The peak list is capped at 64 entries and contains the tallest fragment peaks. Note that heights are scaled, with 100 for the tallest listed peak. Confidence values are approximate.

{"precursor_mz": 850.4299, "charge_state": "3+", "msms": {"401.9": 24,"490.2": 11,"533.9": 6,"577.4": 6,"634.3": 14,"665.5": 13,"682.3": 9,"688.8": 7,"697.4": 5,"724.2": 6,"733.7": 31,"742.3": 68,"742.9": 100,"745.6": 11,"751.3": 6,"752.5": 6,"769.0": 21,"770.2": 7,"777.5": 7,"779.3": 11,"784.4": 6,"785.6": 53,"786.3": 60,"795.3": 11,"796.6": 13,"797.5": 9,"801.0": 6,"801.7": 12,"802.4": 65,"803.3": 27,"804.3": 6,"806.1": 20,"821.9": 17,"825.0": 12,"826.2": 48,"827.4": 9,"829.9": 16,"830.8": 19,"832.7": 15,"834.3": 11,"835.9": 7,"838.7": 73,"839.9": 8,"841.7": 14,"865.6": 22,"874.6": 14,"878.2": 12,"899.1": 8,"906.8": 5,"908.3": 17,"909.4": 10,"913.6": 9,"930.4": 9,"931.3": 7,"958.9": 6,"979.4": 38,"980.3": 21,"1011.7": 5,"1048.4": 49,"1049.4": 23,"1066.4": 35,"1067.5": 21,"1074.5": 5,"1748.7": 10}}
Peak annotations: no assignments
Assignment: unidentified
Observed mass: 2548.268 Da

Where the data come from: The sample was taken from Homo sapiens. Conditions of this sample: material: liver biopsy; clinical group: chronic hepatitis C virus infection; treatment: before and after direct-acting antiviral therapy mixed in TMT plex. Instrument: Orbitrap Fusion. Fragment masses are of low resolution, good to about 0.5 m/z.